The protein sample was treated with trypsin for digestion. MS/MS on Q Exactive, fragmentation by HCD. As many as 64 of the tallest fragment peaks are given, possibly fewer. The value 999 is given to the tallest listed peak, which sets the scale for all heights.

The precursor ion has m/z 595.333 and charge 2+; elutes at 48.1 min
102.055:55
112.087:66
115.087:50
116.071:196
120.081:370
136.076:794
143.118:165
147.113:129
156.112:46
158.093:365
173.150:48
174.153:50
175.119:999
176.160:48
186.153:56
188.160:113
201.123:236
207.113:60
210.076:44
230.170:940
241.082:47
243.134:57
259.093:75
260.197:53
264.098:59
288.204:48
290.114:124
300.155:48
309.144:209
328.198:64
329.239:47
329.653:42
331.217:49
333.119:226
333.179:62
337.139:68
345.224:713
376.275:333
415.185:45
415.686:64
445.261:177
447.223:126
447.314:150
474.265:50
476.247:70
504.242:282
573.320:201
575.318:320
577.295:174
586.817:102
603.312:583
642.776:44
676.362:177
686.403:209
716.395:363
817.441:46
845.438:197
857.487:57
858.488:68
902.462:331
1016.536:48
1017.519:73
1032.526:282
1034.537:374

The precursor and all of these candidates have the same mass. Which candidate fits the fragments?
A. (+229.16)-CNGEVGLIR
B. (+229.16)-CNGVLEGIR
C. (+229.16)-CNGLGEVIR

The peptide is (+229.16)-CNGVLEGIR (B). Matched b and y ions by option: 7 for A, 12 for B and 7 for C.

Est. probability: 99%
Peak annotations:
102.055 E immonium
112.087 R-NH3 immonium
158.093 y1-NH3
175.119 y1
230.170 intact tag
288.204 y2
300.155 int(LEG)
328.198 y3-NH3
333.179 b1
345.224 y3
447.223 b2
474.265 y4
476.247 a3
504.242 b3
575.318 a4
586.817 p-NH3^2
603.312 b4
716.395 b5
817.441 a6
845.438 b6
857.487 y8
902.462 b7